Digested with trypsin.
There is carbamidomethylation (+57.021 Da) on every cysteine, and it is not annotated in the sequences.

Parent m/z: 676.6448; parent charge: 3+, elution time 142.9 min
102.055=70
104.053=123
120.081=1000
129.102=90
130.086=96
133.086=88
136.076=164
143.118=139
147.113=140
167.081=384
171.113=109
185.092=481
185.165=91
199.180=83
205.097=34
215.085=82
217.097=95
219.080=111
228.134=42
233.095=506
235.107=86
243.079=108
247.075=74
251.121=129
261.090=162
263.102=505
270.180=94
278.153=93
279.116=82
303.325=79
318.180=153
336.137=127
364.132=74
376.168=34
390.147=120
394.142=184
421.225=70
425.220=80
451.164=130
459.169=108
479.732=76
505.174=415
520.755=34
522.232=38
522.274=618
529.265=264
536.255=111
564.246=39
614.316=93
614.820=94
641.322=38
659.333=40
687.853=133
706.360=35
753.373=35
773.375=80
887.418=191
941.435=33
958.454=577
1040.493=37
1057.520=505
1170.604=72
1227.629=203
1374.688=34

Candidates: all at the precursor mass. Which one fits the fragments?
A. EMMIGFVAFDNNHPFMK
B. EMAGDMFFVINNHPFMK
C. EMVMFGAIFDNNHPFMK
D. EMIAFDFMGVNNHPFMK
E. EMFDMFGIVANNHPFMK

EMFDMFGIVANNHPFMK, listed as E. Matched b and y ion counts: 8 for A, 8 for B, 8 for C, 8 for D and 18 for E.

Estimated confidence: 0.99
Interpreted peaks:
* 102.06 = a1
* 104.05 = imm M
* 120.08 = imm F
* 129.10 = y1-H2O
* 130.09 = y1-NH3
* 143.12 = int. GI-CO
* 147.11 = y1
* 171.11 = int. GI
* 205.10 = int. FG
* 219.08 = int. DM-CO
* 233.10 = a2
* 235.11 = int. FD-CO
* 243.08 = b2-H2O
* 247.08 = int. DM
* 251.12 = int. MF-CO
* 261.09 = b2
* 263.10 = int. FD
* 270.18 = int. GIV
* 278.15 = y2
* 279.12 = int. MF
* 318.18 = int. FGI
* 336.14 = int. MFG
* 376.17 = int. PFM
* 390.15 = b3-H2O
* 394.14 = int. MFD
* 425.22 = y3
* 451.16 = int. DMFG
* 479.73 = y8++
* 505.17 = b4-H2O
* 520.76 = y9-NH3++
* 522.27 = y4
* 529.27 = y9++
* 614.32 = y11++
* 614.82 = y11++ isotope
* 659.33 = y5
* 687.85 = y12++
* 753.37 = y13++
* 773.38 = y6
* 887.42 = y7
* 941.44 = y8-NH3
* 958.45 = y8
* 1040.49 = y9-NH3
* 1057.52 = y9
* 1170.60 = y10
* 1227.63 = y11
* 1374.69 = y12